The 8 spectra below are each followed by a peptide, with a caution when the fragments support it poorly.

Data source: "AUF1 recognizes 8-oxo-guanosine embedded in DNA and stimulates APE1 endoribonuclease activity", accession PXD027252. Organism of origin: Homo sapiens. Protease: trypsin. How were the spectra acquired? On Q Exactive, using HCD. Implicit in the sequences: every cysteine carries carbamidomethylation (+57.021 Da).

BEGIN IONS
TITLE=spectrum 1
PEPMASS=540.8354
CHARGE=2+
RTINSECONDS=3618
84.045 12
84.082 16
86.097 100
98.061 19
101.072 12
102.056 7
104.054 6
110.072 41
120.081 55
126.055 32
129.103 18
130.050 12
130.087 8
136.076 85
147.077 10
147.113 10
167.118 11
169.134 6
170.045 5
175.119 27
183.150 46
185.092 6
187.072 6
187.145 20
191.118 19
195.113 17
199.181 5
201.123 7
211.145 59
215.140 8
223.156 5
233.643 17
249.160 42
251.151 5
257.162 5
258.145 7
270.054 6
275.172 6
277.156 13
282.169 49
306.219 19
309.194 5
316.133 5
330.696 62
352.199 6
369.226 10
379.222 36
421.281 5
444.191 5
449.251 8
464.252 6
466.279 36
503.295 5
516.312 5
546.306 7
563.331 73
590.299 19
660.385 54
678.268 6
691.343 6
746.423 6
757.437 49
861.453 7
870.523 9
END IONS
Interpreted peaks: 175.119: y1 +R; 369.226: y3 +PP; 466.279: y4 +P; 563.331: y5 +P; 282.169: y5++; 660.385: y6 +P; 330.696: y6++; 757.437: y7 +P; 379.222: y7++; 870.523: y8 +L; 211.145: b2 +LP; 421.281: b4 +LP; 352.199: y3-NH3; 449.251: y4-NH3; 546.306: y5-NH3; 306.219: b3-H2O; 183.150: a2; 167.118: internal PP-CO; 195.113: internal PP; 86.097: imm(L/I)
Candidates:
- LPLPPPPPPR (0.99)

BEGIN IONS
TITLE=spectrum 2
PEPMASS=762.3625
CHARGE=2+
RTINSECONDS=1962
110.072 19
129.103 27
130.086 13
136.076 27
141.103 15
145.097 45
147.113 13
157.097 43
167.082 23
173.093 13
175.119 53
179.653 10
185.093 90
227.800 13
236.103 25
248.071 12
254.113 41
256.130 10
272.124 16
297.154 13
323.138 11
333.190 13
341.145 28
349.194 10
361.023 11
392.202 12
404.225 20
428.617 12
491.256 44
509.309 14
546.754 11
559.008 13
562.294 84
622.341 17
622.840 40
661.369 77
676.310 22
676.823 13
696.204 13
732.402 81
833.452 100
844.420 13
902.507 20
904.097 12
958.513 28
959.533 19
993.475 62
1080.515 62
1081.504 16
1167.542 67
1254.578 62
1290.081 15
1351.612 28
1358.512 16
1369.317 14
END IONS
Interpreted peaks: 175.119: y1 +R; 333.190: y3 +AS; 404.225: y4 +A; 491.256: y5 +S; 562.294: y6 +A; 661.369: y7 +V; 732.402: y8 +A; 833.452: y9 +T; 993.475: y10 +C; 1080.515: y11 +S; 1167.542: y12 +S; 1254.578: y13 +S; 1351.612: y14 +P; 676.310: y14++; 173.093: b2 +TA; 145.097: a2; 157.097: internal PS-CO; 167.082: internal PS-H2O; 185.093: internal PS; 248.071: internal SC; 254.113: internal PSS-H2O; 256.130: internal APS; 272.124: internal PSS
Candidates:
- TAPSSSCTAVASAASR (0.99)

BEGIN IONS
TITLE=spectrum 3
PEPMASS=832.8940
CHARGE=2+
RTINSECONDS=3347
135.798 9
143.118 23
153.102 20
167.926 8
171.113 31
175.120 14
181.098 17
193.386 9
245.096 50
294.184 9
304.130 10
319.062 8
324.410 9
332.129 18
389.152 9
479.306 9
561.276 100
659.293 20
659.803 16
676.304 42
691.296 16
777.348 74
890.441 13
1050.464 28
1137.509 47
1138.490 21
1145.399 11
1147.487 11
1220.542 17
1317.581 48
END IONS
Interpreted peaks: 175.120: y1 +R; 561.276: y6; 676.304: y7 +N[+0.9840]; 777.348: y8 +T; 890.441: y9 +I; 1050.464: y10 +C; 1137.509: y11 +S; 691.296: y13++ +PM[+15.9949]; 171.113: b2 +AV; 1220.542: y12-CH4SO; 153.102: b2-H2O; 143.118: a2; 245.096: internal PM[+15.9949]; 332.129: internal PM[+15.9949]S
Candidates:
- AVIPM[+15.9949]SCITN[+0.9840]GSGANR (0.98)

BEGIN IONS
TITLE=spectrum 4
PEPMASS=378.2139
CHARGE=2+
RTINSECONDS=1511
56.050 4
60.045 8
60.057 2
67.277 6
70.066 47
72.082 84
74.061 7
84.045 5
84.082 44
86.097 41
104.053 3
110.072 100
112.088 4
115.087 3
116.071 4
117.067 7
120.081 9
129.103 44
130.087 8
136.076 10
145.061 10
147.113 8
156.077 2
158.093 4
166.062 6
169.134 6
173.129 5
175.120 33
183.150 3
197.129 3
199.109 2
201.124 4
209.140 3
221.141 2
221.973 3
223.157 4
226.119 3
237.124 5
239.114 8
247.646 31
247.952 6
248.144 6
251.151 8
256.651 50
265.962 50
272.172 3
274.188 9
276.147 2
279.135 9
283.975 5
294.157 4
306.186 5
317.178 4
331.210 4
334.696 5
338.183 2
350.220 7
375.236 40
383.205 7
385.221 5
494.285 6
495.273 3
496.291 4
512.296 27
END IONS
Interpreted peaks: 175.120: y1 +R; 274.188: y2 +V; 375.236: y3 +T; 512.296: y4 +H; 256.651: y4++; 306.186: y5++ +V; 334.696: y6++ +G; 145.061: b2 +SG; 158.093: y1-NH3; 494.285: y4-H2O; 495.273: y4-NH3; 247.646: y4-H2O++; 226.119: b3-H2O; 60.045: a1; 117.067: a2; 173.129: internal TV-CO; 201.124: internal TV; 239.114: internal HT; 294.157: internal GVH; 338.183: internal VHT; 72.082: imm(V); 74.061: imm(T); 110.072: imm(H); 112.088: imm(R-NH3)
Candidates:
- SGVHTVR (0.99)

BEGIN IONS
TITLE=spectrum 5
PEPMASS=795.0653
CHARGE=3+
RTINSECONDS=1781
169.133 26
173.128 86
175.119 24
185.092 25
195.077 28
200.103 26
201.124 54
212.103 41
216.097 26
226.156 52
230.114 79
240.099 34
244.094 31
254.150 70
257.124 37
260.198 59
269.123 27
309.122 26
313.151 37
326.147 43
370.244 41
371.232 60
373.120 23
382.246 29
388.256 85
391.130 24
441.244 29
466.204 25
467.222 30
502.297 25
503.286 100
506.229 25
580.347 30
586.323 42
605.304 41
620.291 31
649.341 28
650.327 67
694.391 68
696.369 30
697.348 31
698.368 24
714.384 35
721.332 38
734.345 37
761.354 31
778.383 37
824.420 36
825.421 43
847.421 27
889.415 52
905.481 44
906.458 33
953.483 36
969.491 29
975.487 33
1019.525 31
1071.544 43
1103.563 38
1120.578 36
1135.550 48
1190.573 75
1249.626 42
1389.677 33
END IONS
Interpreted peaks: 260.198: y2 +LK; 388.256: y3 +Q; 503.286: y4 +N[+0.9840]; 650.327: y5 +M[+15.9949]; 778.383: y6 +Q; 1135.550: y9 +TQQ; 254.150: b3 +GPV; 382.246: b4 +K; 580.347: b6 +PT; 694.391: b8 +GG; 905.481: b11 +PGG; 1019.525: b13 +GG; 1120.578: b14 +T; 370.244: y3-H2O; 371.232: y3-NH3; 586.323: y5-CH4SO; 714.384: y6-CH4SO; 761.354: y6-NH3; 889.415: y7-NH3; 1071.544: y9-CH4SO; 1103.563: b14-NH3; 226.156: a3; 212.103: internal GGP; 216.097: internal TGG; 269.123: internal GGPG; 313.151: internal PTGG; 326.147: internal PGGGG; 391.130: internal QM[+15.9949]N[+0.9840]
Candidates:
- GPVKPTGGPGGGGTQTQQQM[+15.9949]N[+0.9840]QLK (0.95)

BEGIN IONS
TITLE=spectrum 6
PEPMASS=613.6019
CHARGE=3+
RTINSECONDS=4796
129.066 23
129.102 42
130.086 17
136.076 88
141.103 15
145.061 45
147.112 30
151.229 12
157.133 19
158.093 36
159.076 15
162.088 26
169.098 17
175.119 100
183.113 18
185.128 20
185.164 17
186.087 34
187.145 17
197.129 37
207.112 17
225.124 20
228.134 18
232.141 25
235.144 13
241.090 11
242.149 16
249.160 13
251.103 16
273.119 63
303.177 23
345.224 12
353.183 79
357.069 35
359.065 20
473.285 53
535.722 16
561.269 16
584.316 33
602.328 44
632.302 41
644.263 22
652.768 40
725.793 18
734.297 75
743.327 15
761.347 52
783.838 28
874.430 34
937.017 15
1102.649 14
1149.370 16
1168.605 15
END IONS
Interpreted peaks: 175.119: y1 +R; 232.141: y2 +G; 345.224: y3 +L; 473.285: y5 +GA; 602.328: y6 +E; 535.722: y10++; 652.768: y12++ +SF; 734.297: y13++ +Y; 783.838: y14++ +V; 145.061: b2 +SG; 273.119: b3 +Q; 158.093: y1-NH3; 584.316: y6-H2O; 644.263: y12-NH3++; 725.793: y13-NH3++; 129.066: internal GA; 157.133: internal AL-CO; 185.128: internal AL; 186.087: internal GQ; 228.134: internal QV; 242.149: internal GAL; 251.103: internal YS; 136.076: imm(Y)
Candidates:
- SGQVYSFGCNDEGALGR, carrying a sodium ion in place of a proton (+21.982 Da) at an undetermined site (0.90)

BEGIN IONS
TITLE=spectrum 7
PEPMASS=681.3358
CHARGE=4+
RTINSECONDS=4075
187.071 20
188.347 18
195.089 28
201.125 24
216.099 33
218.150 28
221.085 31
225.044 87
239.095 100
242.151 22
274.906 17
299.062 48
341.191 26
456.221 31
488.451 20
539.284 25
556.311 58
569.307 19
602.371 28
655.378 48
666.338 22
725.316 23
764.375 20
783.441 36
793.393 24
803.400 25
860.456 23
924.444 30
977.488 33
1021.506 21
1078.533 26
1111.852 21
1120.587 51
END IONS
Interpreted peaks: 341.191: y3 +GHK; 456.221: y4 +N[+0.9840]; 569.307: y5 +L; 793.393: y7 +SH; 924.444: y8 +M; 556.311: b5; 655.378: b6 +V; 783.441: b7 +Q; 539.284: b5-NH3
Candidates:
- KENALVQM[+15.9949]ADGNQAQLAMSHLN[+0.9840]GHK (0.70)
- KENALVQMADGNQAQLAM[+15.9949]SHLN[+0.9840]GHK (0.20)
The fragments leave the site open.

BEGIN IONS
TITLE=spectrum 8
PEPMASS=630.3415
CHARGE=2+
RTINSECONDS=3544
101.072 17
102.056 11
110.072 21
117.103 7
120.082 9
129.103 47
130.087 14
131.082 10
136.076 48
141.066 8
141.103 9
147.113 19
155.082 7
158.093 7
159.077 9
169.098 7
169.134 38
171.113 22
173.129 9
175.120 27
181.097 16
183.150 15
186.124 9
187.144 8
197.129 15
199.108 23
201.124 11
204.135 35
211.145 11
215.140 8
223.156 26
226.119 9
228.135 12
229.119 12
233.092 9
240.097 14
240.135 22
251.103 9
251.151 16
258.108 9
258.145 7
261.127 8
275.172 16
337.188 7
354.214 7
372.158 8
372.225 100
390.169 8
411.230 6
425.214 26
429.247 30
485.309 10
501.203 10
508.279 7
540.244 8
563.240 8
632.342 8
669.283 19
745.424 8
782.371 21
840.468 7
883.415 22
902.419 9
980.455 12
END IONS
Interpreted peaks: 147.113: y1 +K; 204.135: y2 +G; 275.172: y3 +A; 372.225: y4 +P; 485.309: y5 +I; 632.342: y6 +M[+15.9949]; 745.424: y7 +I; 159.077: b2 +GT; 258.145: b3 +V; 129.103: y1-H2O; 130.087: y1-NH3; 186.124: y2-H2O; 354.214: y4-H2O; 141.066: b2-H2O; 240.135: b3-H2O; 131.082: a2; 226.119: internal PAG; 372.158: internal EIM[+15.9949]-H2O; 390.169: internal EIM[+15.9949]; 101.072: imm(Q); 102.056: imm(E)
Candidates:
- GTVQEIM[+15.9949]IPAGK (0.99)